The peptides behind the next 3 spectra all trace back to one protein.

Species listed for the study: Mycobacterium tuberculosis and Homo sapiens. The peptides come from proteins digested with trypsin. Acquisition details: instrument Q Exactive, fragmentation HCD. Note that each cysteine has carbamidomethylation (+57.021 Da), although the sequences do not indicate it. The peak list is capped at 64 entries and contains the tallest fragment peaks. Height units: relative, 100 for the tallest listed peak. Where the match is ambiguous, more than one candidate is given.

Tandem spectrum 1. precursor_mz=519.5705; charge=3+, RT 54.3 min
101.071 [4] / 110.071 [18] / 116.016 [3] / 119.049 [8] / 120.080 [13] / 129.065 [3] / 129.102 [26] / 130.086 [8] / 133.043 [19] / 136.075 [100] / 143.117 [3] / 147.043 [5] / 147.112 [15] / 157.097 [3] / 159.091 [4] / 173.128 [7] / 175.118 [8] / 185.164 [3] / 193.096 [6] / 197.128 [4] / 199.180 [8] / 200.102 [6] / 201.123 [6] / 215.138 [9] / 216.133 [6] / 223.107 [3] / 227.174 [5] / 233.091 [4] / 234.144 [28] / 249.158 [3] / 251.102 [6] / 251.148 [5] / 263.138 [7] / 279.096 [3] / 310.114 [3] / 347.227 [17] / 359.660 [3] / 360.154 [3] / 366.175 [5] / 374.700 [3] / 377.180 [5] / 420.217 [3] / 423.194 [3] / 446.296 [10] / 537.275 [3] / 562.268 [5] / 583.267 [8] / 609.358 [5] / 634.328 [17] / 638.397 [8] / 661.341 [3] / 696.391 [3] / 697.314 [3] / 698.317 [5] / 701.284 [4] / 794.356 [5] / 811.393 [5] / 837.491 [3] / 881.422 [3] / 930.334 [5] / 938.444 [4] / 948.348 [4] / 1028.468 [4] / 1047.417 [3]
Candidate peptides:
- YDLHGDCSYVLSK	almost certain, 99%
Assigned peaks:
immonium H	110.071
y1-H2O	129.102
y1-NH3	130.086
immonium C(cam)	133.043
immonium Y	136.075
y1	147.112
internal-LS-CO	173.128
internal-LS	201.123
y4-NH3^2	215.138
y2-H2O	216.133
y2	234.144
a2	251.102
internal-LH	251.148
internal-YV	263.138
b2	279.096
internal-HGD	310.114
y3	347.227
internal-DLH	366.175
internal-DLHG	423.194
y4	446.296
y10^2	583.267
y5	609.358
y6	696.391
b6	701.284
b8-H2O	930.334
b8	948.348
y9	1028.468

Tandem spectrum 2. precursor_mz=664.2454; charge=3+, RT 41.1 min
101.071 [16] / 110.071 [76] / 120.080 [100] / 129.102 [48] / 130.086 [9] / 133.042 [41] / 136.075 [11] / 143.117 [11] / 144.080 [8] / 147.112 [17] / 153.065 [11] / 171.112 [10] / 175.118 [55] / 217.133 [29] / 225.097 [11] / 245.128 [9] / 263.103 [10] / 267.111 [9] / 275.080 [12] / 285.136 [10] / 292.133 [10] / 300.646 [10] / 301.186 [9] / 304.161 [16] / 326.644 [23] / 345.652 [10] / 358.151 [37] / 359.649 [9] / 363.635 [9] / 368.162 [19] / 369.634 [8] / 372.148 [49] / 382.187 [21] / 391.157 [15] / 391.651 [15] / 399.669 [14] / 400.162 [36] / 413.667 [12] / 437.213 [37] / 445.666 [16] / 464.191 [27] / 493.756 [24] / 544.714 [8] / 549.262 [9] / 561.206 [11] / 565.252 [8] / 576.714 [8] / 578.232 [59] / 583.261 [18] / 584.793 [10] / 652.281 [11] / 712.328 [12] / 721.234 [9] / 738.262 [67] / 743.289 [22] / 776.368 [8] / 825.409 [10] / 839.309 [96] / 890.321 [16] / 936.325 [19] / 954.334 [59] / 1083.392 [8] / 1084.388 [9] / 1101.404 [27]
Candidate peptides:
- PFHSNCM(ox)FDTCNCER	almost certain, 99%
Assigned peaks:
immonium H	110.071
immonium F	120.080
immonium C(cam)	133.042
y1	175.118
a2	217.133
internal-HS	225.097
b2	245.128
internal-FD	263.103
internal-NC	275.080
internal-FH	285.136
b5^2	292.133
y2	304.161
b6-NH3^2	363.635
y5^2	369.634
b6^2	372.148
b3	382.187
b7^2	445.666
y3	464.191
y4-NH3	561.206
b5-H2O	565.252
b9^2	576.714
y4	578.232
b5	583.261
y5-NH3	721.234
y5	738.262
b6	743.289
y6	839.309
b7	890.321
y7-H2O	936.325
y7	954.334
y8-H2O	1083.392
y8-H2O isotope	1084.388
y8	1101.404

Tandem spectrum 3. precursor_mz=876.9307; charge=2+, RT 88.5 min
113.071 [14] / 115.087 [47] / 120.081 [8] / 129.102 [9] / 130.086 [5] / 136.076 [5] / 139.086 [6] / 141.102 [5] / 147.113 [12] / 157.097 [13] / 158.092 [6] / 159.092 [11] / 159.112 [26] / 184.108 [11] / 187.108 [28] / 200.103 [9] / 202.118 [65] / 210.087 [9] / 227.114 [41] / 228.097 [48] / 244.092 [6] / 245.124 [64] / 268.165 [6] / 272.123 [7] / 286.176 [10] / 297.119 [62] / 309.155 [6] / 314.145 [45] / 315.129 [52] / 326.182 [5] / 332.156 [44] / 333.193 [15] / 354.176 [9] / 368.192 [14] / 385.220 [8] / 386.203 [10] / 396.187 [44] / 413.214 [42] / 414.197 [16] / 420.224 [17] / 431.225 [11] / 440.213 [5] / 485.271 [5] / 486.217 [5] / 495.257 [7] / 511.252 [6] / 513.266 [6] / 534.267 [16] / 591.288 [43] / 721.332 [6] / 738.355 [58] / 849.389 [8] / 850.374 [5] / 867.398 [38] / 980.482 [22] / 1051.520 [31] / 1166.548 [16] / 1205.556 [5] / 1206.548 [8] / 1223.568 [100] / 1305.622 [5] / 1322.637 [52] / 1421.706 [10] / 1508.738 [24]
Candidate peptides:
- SR(cit)SVVGDALEFGNSWK	highly likely, 90%
Assigned peaks:
immonium F	120.081
y1-H2O	129.102
y1-NH3	130.086
y1	147.113
internal-VG	157.097
immonium W	159.092
internal-SV-CO	159.112
internal-SV	187.108
b2-H2O	227.114
b2-NH3	228.097
internal-GDA	244.092
b2	245.124
internal-SVV-H2O	268.165
internal-VGD	272.123
internal-SVV	286.176
b3-H2O	314.145
b3-NH3	315.129
b3	332.156
y2	333.193
b4-H2O	413.214
b4-NH3	414.197
y3	420.224
b4	431.225
b5-NH3	513.266
y4	534.267
y5	591.288
y6-NH3	721.332
y6	738.355
y7-H2O	849.389
y7-NH3	850.374
y7	867.398
y8	980.482
y9	1051.520
y10	1166.548
y11-H2O	1205.556
y11-NH3	1206.548
y11	1223.568
y12	1322.637
y13	1421.706
y14	1508.738

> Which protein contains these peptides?
Mucin-5B (MUC5B, Q9HC84, Homo sapiens).